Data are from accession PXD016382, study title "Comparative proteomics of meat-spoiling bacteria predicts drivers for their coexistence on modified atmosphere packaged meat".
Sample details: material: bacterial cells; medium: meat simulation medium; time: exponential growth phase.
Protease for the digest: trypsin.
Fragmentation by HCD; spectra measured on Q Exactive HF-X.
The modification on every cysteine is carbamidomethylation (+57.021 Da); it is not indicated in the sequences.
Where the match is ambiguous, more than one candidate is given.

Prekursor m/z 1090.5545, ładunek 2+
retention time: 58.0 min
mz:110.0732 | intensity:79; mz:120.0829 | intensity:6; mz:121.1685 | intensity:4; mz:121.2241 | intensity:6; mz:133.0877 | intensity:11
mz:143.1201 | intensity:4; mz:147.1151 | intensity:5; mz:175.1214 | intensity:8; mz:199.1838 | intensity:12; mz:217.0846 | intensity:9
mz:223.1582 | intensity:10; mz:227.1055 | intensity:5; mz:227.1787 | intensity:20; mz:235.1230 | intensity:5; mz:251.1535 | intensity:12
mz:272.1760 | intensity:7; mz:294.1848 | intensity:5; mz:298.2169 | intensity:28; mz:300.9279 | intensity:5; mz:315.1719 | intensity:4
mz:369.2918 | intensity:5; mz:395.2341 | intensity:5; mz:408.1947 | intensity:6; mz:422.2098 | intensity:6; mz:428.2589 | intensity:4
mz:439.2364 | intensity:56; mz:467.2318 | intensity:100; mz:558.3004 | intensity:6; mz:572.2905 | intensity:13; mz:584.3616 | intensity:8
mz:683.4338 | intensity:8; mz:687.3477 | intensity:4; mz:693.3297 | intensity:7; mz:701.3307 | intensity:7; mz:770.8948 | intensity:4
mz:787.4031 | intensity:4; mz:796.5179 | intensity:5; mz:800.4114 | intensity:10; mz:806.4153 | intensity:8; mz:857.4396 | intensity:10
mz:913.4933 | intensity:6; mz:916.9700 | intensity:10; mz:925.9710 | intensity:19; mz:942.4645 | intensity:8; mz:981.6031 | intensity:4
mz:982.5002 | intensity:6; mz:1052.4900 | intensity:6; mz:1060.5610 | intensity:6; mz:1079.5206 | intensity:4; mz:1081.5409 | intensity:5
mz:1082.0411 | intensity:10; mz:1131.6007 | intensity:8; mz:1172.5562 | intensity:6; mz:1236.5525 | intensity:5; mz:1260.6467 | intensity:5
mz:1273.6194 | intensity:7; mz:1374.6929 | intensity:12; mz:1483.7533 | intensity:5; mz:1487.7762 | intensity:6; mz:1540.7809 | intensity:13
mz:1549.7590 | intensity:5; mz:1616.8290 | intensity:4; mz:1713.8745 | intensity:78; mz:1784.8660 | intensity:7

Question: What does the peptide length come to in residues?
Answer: 18 amino acid residues.

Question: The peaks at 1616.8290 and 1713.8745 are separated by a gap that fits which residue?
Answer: The gap amounts to 97.0455; the matching residue is proline (P) at residue mass 97.0528.

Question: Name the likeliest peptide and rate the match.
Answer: SELHPEINEAFIVEFYSR - 99%

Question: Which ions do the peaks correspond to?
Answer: imm H = 110.07; imm F = 120.08; y1 = 175.12; b2 = 217.08; internal LH-CO = 223.16; internal PE = 227.11; internal HP = 235.12; internal LH = 251.15; y3-NH3 = 408.19; a4 = 439.24; b4 = 467.23; y4 = 572.29; b6 = 693.33; y5 = 701.33; y6 = 800.41; b7 = 806.42; y14²⁺ = 857.44; y7 = 913.49; y15-H2O²⁺ = 916.97; y15²⁺ = 925.97; y8 = 1060.56; p-H2O²⁺ = 1081.54; p-NH3²⁺ = 1082.04; y9 = 1131.60; y10 = 1260.65; y11 = 1374.69; y12 = 1487.78; y13 = 1616.83; y14 = 1713.87

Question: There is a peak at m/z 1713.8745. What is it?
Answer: You are looking at y14 at m/z 1713.8745, which corresponds to the last 14 residues (PEINEAFIVEFYSR), charge 1+.

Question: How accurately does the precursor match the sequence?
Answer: Taking 1090.5366 as the calculated m/z, the error equals +16.4 ppm.

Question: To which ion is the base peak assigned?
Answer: You are looking at b4 at m/z 467.2318, which corresponds to the first 4 residues (SELH), charge 1+.

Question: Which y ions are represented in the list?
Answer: y1, y4, y5, y6, y7, y8, y9, y10, y11, y12, y13, y14 and y15.